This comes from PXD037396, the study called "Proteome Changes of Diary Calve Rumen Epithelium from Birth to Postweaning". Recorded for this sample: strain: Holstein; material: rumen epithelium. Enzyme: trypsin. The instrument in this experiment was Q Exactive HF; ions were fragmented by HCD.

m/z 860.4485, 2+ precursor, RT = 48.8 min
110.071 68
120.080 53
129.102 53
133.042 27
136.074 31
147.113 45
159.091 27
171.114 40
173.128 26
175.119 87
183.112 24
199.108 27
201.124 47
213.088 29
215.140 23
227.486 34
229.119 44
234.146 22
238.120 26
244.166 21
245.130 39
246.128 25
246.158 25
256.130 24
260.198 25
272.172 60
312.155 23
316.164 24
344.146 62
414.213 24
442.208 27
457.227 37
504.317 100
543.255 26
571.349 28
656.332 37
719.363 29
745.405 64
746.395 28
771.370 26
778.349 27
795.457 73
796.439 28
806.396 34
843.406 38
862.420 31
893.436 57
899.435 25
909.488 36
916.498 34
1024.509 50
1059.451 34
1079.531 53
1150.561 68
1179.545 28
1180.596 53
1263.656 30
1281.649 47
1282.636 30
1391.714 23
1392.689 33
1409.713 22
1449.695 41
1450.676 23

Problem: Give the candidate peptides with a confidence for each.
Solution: DLDLLASVSSPSSSVSR, 90%

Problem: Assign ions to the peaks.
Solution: 175.119 [y1] | 201.124 [a2] | 229.119 [b2] | 344.146 [b3] | 457.227 [b4] | 719.363 [y7] | 746.395 [y15++] | 806.396 [y8] | 893.436 [y9] | 1079.531 [y11] | 1150.561 [y12] | 1263.656 [y13]

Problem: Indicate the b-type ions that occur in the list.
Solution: b2, b3 and b4.